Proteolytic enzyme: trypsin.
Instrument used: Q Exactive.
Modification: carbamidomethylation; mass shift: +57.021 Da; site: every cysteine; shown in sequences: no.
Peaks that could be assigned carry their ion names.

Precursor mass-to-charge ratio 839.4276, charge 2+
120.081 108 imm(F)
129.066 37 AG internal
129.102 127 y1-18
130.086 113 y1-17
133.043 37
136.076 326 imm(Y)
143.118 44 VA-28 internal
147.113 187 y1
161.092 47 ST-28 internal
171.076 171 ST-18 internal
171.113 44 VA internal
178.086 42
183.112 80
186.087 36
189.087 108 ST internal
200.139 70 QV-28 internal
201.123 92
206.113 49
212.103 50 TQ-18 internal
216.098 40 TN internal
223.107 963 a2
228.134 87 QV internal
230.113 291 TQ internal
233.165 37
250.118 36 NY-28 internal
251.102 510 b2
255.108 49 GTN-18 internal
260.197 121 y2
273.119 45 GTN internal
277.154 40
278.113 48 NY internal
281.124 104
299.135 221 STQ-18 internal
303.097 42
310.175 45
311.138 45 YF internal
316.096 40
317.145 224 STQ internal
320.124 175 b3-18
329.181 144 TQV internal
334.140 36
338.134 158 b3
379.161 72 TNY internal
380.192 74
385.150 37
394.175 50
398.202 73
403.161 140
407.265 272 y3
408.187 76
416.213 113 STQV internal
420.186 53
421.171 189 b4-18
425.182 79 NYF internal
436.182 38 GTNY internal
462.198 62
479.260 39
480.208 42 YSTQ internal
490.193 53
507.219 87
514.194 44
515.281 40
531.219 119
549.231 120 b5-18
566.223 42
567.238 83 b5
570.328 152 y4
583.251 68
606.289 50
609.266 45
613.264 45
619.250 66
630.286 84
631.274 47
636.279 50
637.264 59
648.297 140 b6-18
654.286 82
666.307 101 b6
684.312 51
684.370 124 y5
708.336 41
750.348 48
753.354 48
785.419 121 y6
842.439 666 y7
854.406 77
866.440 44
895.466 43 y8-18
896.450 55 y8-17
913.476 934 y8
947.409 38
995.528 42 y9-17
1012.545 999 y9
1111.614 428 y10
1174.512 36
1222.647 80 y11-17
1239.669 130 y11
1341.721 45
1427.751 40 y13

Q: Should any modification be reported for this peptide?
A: No, none to report.

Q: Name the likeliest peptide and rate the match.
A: SYSTQVVAGTNYFIK [0.99]